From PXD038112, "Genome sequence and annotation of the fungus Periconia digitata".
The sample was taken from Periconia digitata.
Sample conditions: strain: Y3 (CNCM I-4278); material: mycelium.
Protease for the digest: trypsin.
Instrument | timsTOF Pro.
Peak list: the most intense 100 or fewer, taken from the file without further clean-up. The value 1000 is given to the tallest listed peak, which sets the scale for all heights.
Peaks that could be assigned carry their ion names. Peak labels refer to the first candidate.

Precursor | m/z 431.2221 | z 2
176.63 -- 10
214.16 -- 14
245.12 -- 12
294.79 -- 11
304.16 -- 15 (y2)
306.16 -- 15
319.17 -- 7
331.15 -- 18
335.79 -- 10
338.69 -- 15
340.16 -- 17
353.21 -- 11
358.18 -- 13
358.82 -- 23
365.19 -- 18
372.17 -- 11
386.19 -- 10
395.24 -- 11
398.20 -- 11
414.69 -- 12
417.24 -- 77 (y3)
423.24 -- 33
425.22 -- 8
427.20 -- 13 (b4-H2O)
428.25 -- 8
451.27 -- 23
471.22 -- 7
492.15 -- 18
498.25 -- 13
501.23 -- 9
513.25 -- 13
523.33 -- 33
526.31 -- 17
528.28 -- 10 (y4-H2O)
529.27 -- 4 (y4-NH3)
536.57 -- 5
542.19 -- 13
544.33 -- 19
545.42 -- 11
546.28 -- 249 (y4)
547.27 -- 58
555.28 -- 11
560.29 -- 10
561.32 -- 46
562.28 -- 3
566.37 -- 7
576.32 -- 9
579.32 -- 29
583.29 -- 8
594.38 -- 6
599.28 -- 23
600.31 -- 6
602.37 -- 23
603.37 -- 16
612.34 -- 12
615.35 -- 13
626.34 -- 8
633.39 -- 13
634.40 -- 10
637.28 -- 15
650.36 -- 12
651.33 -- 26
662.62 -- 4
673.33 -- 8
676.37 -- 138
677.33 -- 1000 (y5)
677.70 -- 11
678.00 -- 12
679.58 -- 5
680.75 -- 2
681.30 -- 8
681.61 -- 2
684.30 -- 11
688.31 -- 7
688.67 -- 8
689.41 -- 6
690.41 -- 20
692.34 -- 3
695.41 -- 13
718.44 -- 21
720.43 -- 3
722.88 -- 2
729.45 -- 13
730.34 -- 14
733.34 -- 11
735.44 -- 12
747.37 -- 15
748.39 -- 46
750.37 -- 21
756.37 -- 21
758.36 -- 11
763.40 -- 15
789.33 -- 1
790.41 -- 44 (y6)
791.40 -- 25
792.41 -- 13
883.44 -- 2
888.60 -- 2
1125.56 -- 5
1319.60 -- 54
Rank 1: ALMELER [very strong, 99%]
Mods: none | Calculated mass: 860.4426 Da | Bonds covered: 5 of 6 | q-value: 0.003 | From protein: Band 7 domain-containing protein (PDIGIT_LOCUS8329, A0A9W4UFZ6) | Position in protein: 283-289 | Species: Periconia digitata | Precursor neutral mass: 860.430 Da